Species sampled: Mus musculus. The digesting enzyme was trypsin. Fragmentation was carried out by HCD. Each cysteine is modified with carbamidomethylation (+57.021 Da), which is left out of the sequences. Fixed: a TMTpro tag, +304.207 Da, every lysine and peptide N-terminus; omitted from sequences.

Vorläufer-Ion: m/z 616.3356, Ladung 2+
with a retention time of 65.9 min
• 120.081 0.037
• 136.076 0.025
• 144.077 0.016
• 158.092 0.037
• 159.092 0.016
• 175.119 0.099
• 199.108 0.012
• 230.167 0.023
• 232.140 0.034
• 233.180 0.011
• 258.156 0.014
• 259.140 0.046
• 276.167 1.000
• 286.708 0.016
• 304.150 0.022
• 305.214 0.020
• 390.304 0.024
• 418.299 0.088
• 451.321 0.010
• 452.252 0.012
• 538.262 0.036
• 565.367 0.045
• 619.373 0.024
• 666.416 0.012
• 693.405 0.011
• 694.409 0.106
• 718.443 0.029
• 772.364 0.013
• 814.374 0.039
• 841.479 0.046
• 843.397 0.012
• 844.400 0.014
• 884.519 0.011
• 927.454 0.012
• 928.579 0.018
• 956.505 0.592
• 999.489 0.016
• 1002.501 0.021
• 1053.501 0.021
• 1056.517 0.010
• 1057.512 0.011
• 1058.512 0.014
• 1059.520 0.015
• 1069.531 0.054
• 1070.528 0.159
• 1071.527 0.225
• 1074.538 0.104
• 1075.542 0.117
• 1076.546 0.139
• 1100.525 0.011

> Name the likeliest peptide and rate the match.
LFEFDTR - 0.99

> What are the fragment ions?
120.081 (Imm-F), 158.092 (y1-NH3), 175.119 (y1), 258.156 (y2-H2O), 259.140 (y2-NH3), 276.167 (y2), 305.214 (whole tag), 390.304 (a1), 418.299 (b1), 538.262 (y4), 565.367 (b2), 666.416 (a3), 694.409 (b3), 814.374 (y6), 841.479 (b4), 956.505 (b5)

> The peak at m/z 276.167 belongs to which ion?
Peak at m/z 276.167, assigned y2: the last 2 residues (TR), charge 1+.

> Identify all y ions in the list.
y1, y2, y4 and y6.

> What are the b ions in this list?
b1, b2, b3, b4 and b5.

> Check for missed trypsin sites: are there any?
Zero.